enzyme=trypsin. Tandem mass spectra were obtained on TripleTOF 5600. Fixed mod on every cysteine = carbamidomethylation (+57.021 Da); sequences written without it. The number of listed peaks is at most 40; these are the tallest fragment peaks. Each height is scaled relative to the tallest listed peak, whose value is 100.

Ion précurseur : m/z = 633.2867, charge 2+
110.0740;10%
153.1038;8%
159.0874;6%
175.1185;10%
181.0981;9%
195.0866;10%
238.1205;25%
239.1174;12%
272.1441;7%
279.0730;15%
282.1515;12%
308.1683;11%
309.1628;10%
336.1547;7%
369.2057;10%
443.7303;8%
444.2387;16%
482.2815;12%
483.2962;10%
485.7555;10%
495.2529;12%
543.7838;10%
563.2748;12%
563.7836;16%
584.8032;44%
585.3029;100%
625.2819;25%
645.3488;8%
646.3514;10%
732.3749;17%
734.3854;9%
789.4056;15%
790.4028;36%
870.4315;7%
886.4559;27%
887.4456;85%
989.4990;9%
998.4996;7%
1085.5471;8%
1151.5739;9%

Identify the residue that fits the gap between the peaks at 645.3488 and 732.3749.
gap=87.0261; residue=serine (S); residue mass=87.0320

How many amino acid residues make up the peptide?
It has 11 residues.

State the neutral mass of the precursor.
1264.559 Da, where the mass equals 2 times (m/z − 1.00728).

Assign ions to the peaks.
175.1185 y1 +R; 369.2057 y3 +GH; 482.2815 y4 +L; 645.3488 y5 +Y; 732.3749 y6 +S; 789.4056 y7 +G; 886.4559 y8 +P; 443.7303 y8^2; 279.0730 b2 +T(+79.97)P; 181.0981 b2-H3PO4; 110.0740 H immonium

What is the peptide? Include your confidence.
T(+79.97)PTPGSYLGHR, probability 98%

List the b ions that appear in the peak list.
b2.

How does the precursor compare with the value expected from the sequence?
By calculation the m/z is 633.2874, which means an error of -1.0 ppm.

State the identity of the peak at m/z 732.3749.
The signal at m/z 732.3749 is annotated y6: the last 6 residues (SYLGHR), charge 1+.